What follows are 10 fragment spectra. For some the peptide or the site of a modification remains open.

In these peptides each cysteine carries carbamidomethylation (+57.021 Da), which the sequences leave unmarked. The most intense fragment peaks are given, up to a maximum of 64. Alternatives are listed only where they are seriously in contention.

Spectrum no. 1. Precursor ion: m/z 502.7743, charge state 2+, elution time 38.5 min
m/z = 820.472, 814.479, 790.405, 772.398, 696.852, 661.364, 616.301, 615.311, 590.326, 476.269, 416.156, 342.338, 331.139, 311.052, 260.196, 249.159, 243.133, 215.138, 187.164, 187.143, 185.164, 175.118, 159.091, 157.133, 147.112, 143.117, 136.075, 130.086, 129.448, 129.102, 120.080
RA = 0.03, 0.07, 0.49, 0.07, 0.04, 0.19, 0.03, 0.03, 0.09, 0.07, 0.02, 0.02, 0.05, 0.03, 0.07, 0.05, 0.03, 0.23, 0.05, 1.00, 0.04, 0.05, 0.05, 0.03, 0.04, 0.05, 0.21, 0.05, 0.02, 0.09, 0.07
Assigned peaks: 147.112 -> y1 +K, 260.196 -> y2 +L, 590.326 -> y5 +SGW, 661.364 -> y6 +A, 790.405 -> y7 +E, 215.138 -> b2 +TL, 129.102 -> y1-H2O, 130.086 -> y1-NH3, 772.398 -> y7-H2O, 187.143 -> a2, 243.133 -> internal-LE, 331.139 -> internal-SGW, 159.091 -> imm(W)
Best match: TLEASGWLK [fairly confident]
Chemical formula: C46H73N11O14 | Calculated mass: 1003.5338 Da | Precursor error: +0.2 ppm | Protein: Phosphatidylinositol-3,5-bisphosphate 3-phosphatase MTMR6 (mtm-6, G5ED68)

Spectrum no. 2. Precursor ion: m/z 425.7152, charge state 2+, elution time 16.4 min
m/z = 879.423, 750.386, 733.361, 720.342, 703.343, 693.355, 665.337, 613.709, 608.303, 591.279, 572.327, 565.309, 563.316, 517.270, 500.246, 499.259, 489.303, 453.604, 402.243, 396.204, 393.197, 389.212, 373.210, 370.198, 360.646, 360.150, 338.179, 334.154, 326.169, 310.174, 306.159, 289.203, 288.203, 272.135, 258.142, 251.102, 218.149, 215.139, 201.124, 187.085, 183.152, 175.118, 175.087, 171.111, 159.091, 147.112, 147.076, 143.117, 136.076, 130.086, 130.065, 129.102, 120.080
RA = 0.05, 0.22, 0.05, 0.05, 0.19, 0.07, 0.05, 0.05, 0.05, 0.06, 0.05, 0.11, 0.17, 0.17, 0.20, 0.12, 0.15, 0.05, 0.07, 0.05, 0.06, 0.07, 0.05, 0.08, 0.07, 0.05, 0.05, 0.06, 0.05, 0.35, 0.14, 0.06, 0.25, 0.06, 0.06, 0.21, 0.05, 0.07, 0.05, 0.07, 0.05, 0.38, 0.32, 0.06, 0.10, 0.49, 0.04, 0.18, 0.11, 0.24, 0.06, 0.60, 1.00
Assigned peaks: no ion series assigned
Best match: none found

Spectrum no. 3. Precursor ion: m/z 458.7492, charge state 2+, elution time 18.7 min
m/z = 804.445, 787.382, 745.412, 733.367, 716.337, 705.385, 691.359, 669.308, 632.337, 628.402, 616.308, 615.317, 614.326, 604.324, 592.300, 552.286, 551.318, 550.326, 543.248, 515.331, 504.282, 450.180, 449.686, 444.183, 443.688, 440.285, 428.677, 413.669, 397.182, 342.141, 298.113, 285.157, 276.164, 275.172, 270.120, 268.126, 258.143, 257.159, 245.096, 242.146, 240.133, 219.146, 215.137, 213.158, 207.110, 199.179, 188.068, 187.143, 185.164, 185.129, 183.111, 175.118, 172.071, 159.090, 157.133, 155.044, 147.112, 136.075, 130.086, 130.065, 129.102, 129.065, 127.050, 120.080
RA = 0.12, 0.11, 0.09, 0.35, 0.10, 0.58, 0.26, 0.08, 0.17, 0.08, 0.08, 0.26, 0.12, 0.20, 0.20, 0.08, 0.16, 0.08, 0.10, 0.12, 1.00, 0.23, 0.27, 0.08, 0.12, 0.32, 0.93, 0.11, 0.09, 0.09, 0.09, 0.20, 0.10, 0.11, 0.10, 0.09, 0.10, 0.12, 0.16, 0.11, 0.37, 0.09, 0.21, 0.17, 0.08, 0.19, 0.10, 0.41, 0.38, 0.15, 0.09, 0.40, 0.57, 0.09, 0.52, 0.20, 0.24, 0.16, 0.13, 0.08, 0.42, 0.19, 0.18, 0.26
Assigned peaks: 147.112 -> y1 +K, 504.282 -> y4 +PM(ox)L, 632.337 -> y5 +Q, 172.071 -> b2 +GN, 285.157 -> b3 +I, 129.102 -> y1-H2O, 130.086 -> y1-NH3, 440.285 -> y4-CH4SO, 615.317 -> y5-NH3, 155.044 -> b2-NH3, 268.126 -> b3-NH3, 257.159 -> a3
Best match: GNIQPM(ox)LK [leaning]

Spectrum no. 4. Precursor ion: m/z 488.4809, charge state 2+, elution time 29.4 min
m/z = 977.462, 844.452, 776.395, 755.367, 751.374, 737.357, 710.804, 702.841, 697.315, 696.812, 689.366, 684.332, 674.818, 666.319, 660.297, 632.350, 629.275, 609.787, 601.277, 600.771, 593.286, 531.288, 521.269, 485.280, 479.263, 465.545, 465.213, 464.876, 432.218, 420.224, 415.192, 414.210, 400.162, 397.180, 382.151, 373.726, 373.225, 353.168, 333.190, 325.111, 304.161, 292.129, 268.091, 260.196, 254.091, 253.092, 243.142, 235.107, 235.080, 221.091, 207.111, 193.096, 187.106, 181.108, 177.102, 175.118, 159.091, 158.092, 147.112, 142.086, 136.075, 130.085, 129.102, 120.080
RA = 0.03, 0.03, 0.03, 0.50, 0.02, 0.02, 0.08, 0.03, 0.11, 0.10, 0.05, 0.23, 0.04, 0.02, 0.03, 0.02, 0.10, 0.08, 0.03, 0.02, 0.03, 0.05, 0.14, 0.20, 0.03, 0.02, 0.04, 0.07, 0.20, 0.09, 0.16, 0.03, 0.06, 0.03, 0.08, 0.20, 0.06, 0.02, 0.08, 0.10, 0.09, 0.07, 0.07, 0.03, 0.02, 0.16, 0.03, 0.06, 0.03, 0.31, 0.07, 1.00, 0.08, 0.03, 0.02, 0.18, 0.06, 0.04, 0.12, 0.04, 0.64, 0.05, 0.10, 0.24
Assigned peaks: no ion series assigned
Best match: none found

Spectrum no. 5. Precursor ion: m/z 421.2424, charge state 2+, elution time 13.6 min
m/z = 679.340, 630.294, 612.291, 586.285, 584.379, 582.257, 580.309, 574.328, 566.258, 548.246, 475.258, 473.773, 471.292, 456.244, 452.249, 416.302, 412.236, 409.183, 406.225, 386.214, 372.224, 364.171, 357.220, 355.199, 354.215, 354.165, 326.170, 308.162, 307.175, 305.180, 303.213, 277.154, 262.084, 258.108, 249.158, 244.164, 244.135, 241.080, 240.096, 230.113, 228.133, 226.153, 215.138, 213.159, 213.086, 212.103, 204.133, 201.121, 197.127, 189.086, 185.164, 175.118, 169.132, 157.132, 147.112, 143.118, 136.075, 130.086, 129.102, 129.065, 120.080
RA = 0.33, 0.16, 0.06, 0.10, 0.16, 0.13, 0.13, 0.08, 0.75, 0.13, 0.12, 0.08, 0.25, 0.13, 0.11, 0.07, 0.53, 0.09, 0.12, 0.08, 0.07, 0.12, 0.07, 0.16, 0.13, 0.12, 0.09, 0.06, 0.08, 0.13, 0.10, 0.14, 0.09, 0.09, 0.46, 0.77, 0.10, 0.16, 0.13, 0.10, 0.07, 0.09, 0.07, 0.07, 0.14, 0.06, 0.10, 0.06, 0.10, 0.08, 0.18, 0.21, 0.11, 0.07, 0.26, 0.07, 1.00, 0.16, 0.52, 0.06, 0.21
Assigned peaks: 147.112 -> y1 +K, 244.164 -> y2 +P, 372.224 -> y3 +Q, 471.292 -> y4 +V, 584.379 -> y5 +I, 357.220 -> y6++ +E, 258.108 -> b2 +QE, 129.102 -> y1-H2O, 130.086 -> y1-NH3, 226.153 -> y2-H2O, 354.215 -> y3-H2O, 355.199 -> y3-NH3, 240.096 -> b2-H2O, 241.080 -> b2-NH3, 354.165 -> b3-NH3, 452.249 -> b4-H2O, 580.309 -> b5-H2O, 230.113 -> a2, 412.236 -> precursor-H2O++
Best match: QEIVQPK [confident]
Chemical formula: C37H64N10O12 | Calculated mass: 840.4705 Da | Precursor error: -0.3 ppm | Protein: SPK domain-containing protein (CELE_F28H6.4, Q9U3H5)

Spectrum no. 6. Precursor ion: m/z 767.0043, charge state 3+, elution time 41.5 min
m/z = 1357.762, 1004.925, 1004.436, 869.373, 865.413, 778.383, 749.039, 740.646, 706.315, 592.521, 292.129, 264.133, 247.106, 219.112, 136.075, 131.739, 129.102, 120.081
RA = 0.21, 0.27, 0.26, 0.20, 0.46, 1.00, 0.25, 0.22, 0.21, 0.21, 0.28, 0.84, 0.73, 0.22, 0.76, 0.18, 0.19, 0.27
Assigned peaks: 778.383 -> y6, 865.413 -> y7 +S, 1004.436 -> y16++, 292.129 -> b2 +QY, 129.102 -> y1-H2O, 264.133 -> a2, 219.112 -> internal-FA, 120.081 -> imm(F), 136.075 -> imm(Y)
Best match: QYPDKM(ox)FAYNCSPSFNWK [tentative]

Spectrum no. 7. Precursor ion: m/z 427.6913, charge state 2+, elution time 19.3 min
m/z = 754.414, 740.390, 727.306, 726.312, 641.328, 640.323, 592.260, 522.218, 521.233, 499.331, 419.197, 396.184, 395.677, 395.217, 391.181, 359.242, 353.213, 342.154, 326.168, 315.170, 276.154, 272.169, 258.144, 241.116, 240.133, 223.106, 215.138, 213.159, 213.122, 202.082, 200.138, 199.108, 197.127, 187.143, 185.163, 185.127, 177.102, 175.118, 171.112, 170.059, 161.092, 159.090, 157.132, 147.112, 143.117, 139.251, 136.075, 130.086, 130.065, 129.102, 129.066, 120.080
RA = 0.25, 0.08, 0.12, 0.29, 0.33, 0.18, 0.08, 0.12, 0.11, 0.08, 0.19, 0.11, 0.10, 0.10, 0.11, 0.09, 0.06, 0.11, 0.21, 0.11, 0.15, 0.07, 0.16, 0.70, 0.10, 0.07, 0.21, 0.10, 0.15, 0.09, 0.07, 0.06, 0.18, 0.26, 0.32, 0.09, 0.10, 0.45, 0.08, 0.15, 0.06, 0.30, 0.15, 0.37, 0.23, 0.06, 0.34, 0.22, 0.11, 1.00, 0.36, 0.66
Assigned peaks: 147.112 -> y1 +K, 276.154 -> y2 +E, 391.181 -> y3 +D, 522.218 -> y4 +M, 726.312 -> y6 +GF, 129.066 -> b2 +GA, 129.102 -> y1-H2O, 130.086 -> y1-NH3, 258.144 -> y2-H2O, 120.080 -> imm(F)
Best match: GAGFMDEK [fairly confident]
Chemical formula: C36H55N9O13S | Calculated mass: 853.3640 Da | Precursor error: +4.7 ppm | Protein: SAP domain-containing protein (acin-1, P91156)

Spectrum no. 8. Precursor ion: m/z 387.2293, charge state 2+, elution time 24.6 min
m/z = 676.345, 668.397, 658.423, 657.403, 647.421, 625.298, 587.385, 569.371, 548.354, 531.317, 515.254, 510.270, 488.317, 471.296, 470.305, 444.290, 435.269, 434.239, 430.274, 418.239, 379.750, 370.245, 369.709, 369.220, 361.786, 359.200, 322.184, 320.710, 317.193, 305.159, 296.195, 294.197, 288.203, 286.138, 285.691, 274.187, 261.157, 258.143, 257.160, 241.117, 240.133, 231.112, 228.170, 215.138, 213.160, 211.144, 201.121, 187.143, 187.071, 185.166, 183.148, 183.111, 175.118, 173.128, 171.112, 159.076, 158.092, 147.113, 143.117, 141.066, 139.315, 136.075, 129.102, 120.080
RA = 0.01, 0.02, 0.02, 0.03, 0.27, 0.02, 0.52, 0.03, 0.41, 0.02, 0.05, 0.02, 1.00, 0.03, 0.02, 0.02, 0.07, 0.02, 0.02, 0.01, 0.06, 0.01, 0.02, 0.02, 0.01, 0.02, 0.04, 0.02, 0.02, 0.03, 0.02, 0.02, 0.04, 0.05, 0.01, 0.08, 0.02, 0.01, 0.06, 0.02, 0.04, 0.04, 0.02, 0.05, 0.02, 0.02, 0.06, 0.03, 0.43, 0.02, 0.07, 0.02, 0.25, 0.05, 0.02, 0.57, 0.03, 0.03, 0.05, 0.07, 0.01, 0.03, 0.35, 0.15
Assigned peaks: 175.118 -> y1 +R, 274.187 -> y2 +V, 488.317 -> y4 +TL, 587.385 -> y5 +V, 294.197 -> y5++, 658.423 -> y6 +A, 187.071 -> b2 +DA, 286.138 -> b3 +V, 158.092 -> y1-NH3, 257.160 -> y2-NH3, 370.245 -> y3-NH3, 470.305 -> y4-H2O, 569.371 -> y5-H2O, 320.710 -> y6-H2O++, 159.076 -> a2, 258.143 -> a3, 143.117 -> internal-AV-CO, 171.112 -> internal-AV, 173.128 -> internal-VT-CO, 183.111 -> internal-VT-H2O, 185.166 -> internal-LV-CO, 187.143 -> internal-TL-CO, 201.121 -> internal-VT, 213.160 -> internal-LV, 215.138 -> internal-TL
Best match: DAVTLVR [leaning]

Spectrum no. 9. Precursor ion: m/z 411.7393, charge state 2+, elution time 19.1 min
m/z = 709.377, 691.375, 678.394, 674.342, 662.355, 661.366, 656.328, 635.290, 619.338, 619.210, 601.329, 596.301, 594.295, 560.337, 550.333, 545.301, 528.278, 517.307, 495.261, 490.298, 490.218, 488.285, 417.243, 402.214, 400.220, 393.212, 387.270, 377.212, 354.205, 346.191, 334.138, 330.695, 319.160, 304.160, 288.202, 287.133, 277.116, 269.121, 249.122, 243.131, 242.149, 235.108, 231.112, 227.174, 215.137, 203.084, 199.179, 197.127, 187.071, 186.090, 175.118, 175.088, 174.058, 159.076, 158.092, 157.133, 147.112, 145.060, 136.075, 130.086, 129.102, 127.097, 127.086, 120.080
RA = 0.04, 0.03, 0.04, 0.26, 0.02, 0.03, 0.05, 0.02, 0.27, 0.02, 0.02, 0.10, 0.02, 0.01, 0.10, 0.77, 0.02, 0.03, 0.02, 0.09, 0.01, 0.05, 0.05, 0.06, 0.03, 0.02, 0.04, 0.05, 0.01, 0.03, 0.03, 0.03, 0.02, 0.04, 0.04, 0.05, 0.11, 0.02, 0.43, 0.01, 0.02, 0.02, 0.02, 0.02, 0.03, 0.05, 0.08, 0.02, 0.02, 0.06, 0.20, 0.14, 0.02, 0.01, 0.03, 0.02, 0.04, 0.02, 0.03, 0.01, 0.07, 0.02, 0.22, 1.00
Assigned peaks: 147.112 -> y1 +K, 596.301 -> y5, 709.377 -> y6 +L, 227.174 -> b2 +IL, 129.102 -> y1-H2O, 130.086 -> y1-NH3, 691.375 -> y6-H2O, 346.191 -> y6-H2O++, 199.179 -> a2, 136.075 -> imm(Y)
Best match: ILTANYK [tentative]

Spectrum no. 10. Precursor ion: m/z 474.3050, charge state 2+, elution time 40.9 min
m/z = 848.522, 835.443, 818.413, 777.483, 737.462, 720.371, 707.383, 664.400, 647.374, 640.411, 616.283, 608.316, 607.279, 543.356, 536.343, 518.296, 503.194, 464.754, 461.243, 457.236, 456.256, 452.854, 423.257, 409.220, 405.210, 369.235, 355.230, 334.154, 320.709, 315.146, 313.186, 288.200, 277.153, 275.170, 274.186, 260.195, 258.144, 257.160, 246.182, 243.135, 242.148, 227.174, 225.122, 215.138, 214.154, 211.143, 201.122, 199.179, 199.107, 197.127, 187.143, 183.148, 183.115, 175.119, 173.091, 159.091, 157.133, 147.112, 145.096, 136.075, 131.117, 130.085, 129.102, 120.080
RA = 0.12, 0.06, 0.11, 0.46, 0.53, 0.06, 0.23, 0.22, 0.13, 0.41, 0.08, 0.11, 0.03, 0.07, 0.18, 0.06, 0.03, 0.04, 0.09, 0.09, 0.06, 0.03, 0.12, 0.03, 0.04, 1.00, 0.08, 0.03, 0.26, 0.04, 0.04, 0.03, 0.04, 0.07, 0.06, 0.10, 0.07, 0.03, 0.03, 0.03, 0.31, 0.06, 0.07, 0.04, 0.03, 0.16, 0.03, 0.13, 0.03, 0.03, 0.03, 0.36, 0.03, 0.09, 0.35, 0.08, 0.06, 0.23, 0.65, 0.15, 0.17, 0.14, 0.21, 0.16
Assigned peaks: 175.119 -> y1 +R, 543.356 -> y5, 640.411 -> y6 +P, 320.709 -> y6++, 737.462 -> y7 +P, 369.235 -> y7++, 211.143 -> b2 +PL, 183.148 -> a2
Best match: PLPPALLAR [tentative]

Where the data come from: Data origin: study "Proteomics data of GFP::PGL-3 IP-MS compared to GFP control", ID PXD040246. Sample origin: Caenorhabditis elegans. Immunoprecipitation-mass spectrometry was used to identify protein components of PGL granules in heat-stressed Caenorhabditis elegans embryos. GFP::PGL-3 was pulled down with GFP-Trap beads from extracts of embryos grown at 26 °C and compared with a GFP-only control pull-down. The sample: material: embryos; treatment: heat stress (26 °C); extract: GFP-Trap immunoprecipitation. Proteins were cut into peptides with trypsin. Spectra were recorded on Orbitrap Exploris 480 using HCD fragmentation.